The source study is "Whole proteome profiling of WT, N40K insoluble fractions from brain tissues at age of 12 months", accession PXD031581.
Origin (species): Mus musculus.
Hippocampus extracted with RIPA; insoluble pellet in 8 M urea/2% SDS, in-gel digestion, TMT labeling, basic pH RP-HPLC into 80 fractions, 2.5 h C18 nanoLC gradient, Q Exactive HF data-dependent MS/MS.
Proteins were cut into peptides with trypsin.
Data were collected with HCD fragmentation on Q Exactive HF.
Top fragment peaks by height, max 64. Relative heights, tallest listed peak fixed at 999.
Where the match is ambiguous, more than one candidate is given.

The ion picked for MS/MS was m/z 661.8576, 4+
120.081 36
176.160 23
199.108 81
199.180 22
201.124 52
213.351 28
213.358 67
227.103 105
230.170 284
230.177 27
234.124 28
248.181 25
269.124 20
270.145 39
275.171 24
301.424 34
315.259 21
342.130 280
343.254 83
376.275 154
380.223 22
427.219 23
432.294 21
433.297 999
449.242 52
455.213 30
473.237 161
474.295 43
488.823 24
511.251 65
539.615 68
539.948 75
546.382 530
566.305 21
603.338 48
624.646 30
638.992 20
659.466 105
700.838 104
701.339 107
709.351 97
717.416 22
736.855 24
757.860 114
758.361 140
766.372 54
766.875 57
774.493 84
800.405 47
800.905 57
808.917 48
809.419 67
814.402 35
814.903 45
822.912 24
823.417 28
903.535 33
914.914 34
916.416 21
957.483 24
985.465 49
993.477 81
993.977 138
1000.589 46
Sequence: (tmt)-LMEREEREN(deam)NLPEDILGK(tmt)
Match confidence: more likely than not
Competing matches: (tmt)-LMEREER(cit)ENNLPEDILGK(tmt) [less likely]
These differ only in where the modification sits.
Source protein: Disks large-associated protein 1 (Dlgap1, Q9D415)
Location: 828-845
Assignments for the first candidate:
- y2, 433.297
- y3, 546.382
- tag ion, 230.170
- internal PED, 342.130
- b9+++, 473.237
- y1, 376.275
- b10-NH3++ M+1, 758.361
- b14++ M+1, 993.977
- b10-NH3++, 757.860
- b9-NH3++ M+1, 701.339
- internal PE, 227.103
- y4, 659.466
- b9-NH3++, 700.838
- b9++, 709.351
- y5, 774.493
- b1, 343.254
- b14++, 993.477
- internal PE-CO, 199.108
- b10+++, 511.251
- b10++ M+1, 766.875
- b10++, 766.372
- b3, 603.338
- y7, 1000.589
- b11-NH3++ M+1, 814.903
- b2, 474.295
- b11-NH3++, 814.402
- y6, 903.535
- internal LPED, 455.213
- b11++ M+1, 823.417
- b11++, 822.912
- b4++, 380.223
- a1, 315.259